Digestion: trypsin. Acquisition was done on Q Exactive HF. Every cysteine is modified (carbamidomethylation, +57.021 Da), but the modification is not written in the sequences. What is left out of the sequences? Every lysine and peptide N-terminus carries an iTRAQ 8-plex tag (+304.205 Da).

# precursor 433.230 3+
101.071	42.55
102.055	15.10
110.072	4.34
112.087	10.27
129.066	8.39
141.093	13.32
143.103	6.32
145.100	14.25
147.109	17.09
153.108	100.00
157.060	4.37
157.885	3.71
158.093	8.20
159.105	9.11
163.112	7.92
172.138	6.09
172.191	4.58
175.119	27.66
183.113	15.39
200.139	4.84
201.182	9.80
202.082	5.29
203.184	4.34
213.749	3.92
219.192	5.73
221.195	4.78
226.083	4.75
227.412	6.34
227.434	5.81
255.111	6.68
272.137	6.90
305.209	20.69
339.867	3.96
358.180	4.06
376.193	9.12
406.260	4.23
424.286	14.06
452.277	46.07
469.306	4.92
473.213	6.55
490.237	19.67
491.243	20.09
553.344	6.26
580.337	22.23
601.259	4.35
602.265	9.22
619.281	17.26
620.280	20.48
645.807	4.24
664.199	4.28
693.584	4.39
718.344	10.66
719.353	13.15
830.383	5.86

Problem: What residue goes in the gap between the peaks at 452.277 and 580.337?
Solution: The residue matching the gap of 128.060 is glutamine (Q), residue mass 128.059.

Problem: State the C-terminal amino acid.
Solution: It is arginine (R).

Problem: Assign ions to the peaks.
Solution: 101.071 is imm Q, 102.055 is imm E, 112.087 is imm R-17, 158.093 is y1-17, 175.119 is y1, 272.137 is y2-17, 358.180 is y3-18, 376.193 is y3, 424.286 is a1, 452.277 is b1, 473.213 is y4-17, 490.237 is y4, 580.337 is b2, 601.259 is y5-18, 619.281 is y5, 718.344 is y6

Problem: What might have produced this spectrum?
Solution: FQVENSNR
Conf.: confident

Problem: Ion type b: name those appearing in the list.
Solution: b1 and b2.